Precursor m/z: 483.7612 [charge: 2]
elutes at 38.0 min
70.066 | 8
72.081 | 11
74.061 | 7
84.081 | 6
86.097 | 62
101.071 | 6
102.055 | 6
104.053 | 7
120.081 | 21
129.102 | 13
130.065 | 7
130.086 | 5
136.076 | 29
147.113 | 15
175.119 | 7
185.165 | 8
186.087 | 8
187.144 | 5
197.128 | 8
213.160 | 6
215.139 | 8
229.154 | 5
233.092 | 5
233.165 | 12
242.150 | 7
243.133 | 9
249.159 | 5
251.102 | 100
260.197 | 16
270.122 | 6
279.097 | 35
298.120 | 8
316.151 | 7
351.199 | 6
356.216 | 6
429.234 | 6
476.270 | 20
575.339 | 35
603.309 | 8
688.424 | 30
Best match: DYIVSELK
Assignment confidence: confident
Also possible: n/a
Modifications: none
Organism: Psylliodes chrysocephalus
Observed mass: 965.508 Da
Identified fragments:
251.102	a2
86.097	Imm-L/I
279.097	b2
575.339	y5
688.424	y6
136.076	Imm-Y
476.270	y4
260.197	y2
147.113	y1
129.102	y1-H2O
72.081	Imm-V
243.133	internal EL
215.139	internal EL-CO
185.165	internal IV-CO
316.151	internal VSE
213.160	internal IV
429.234	internal IVSE
102.055	Imm-E
84.081	Imm-K-NH3
130.086	y1-NH3

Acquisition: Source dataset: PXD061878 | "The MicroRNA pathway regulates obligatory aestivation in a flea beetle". The sample was taken from Psylliodes chrysocephalus. Conditions of this sample: material: whole body, adult females (pool of 4). The digestion used trypsin. Spectra were acquired by HCD fragmentation; the instrument was Q Exactive.